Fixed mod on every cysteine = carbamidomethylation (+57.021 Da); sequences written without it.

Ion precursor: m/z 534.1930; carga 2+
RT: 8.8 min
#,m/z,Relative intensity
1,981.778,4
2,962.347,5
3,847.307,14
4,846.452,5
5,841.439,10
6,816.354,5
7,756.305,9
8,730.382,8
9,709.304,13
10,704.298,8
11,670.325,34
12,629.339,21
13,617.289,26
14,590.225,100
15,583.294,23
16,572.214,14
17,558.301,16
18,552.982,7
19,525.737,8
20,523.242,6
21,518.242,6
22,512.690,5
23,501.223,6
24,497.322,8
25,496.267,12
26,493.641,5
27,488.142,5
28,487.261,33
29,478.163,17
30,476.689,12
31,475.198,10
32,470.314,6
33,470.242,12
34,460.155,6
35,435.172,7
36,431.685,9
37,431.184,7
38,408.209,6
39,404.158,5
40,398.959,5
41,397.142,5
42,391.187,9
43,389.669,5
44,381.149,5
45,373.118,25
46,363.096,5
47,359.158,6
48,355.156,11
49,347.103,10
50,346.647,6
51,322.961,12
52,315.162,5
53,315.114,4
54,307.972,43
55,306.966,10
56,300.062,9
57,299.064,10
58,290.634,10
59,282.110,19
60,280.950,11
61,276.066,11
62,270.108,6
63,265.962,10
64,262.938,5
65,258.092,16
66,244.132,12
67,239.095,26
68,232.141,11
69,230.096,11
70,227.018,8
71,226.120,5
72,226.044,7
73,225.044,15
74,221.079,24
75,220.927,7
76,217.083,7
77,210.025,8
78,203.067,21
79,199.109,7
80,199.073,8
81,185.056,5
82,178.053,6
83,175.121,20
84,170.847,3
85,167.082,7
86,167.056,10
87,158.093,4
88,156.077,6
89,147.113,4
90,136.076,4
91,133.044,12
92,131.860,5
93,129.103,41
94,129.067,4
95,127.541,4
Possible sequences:
#1 KDCADPCDS (prob. 0.99)
Calculated mass: 1066.3696 Da
Precursor mass error: +1.8 ppm
Cleavages seen: 6 of 8
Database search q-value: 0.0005
From protein: Solute carrier family 52, riboflavin transporter, member 2 (SLC52A2, Q9HAB3)
Species: Homo sapiens
Measured neutral mass: 1066.371 Da
Order not fixed by the main ion series: K1-D2, P6-C7
Marked peaks: [(221.079, "y_2 +DS"), (478.163, "y_4 +PC"), (244.132, "b_2 +KD"), (404.158, "b_3 +C"), (475.198, "b_4 +A"), (590.225, "b_5 +D"), (847.307, "b_7 +PC"), (962.347, "b_8 +D"), (203.067, "y_2-H2O"), (363.096, "y_3-H2O"), (460.155, "y_4-H2O"), (226.120, "b_2-H2O"), (572.214, "b_5-H2O"), (347.103, "internal-DCA"), (373.118, "internal-DPC"), (133.044, "immonium C(cam)")]

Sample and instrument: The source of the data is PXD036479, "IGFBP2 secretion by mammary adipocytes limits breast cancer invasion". Material from Homo sapiens was analysed. Sample details: material: conditioned medium; extract: GFP-trap immunoprecipitation after DTBP cross-linking. Digestion was done with trypsin. Recorded with HCD fragmentation (instrument: Q Exactive HF).